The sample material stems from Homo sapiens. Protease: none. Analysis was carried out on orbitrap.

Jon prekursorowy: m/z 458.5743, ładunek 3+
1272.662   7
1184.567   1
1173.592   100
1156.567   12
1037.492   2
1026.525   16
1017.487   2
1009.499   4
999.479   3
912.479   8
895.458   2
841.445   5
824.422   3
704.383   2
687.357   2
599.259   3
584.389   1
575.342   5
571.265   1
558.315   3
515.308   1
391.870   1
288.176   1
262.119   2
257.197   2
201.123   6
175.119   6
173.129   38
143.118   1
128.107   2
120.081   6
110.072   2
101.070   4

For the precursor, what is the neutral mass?
1372.701 Da, i.e. (m/z − 1.00728) × 3.

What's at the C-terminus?
The residue is arginine (R).

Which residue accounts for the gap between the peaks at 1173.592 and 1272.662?
A residue mass of 99.068, that of valine (V), matches the observed gap of 99.070.

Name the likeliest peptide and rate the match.
TVFNAHEPFRR
ID confidence: high

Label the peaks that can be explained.
175.119 (y1), 575.342 (y4), 288.176 (y4++), 704.383 (y5), 841.445 (y6), 912.479 (y7), 1026.525 (y8), 1173.592 (y9), 391.870 (y9+++), 1272.662 (y10), 201.123 (b2), 558.315 (y4-NH3), 687.357 (y5-NH3), 824.422 (y6-NH3), 895.458 (y7-NH3), 1009.499 (y8-NH3), 1156.567 (y9-NH3), 173.129 (a2), 262.119 (int FN), 110.072 (immonium H), 120.081 (immonium F)